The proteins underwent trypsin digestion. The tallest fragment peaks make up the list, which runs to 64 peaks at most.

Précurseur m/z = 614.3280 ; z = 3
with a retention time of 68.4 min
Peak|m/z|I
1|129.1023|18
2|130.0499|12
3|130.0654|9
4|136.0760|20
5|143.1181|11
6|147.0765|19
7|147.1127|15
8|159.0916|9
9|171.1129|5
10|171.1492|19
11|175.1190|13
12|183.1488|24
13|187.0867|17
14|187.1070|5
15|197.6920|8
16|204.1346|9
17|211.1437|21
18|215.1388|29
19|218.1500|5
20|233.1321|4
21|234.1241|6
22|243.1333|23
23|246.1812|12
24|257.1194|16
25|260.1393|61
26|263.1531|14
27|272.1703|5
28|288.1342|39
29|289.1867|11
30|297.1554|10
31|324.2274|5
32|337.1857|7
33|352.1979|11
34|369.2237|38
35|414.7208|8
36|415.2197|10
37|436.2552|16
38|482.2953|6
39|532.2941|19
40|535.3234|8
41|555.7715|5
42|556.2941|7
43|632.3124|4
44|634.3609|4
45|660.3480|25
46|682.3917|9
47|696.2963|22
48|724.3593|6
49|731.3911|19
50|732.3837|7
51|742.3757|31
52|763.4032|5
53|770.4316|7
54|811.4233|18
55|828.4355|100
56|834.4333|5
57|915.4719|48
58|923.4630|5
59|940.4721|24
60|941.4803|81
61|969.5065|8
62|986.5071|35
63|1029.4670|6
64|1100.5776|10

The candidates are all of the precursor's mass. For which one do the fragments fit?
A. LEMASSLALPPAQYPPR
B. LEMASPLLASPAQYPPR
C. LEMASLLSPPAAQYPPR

B, sequence LEMASPLLASPAQYPPR.

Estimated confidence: 99%
Peaks accounted for: Imm-Y 136.0760, y1 175.1190, int. PL-CO 183.1488, int. PL 211.1437, a2 215.1388, b2 243.1333, y2 272.1703, int. PAQ 297.1554, int. PLL 324.2274, y3-NH3 352.1979, y3 369.2237, y7++ 414.7208, int. PLLAS 482.2953, y4 532.2941, y5 660.3480, b7-H2O 724.3593, y6 731.3911, b7 742.3757, y7-NH3 811.4233, y7 828.4355, y8 915.4719, y9 986.5071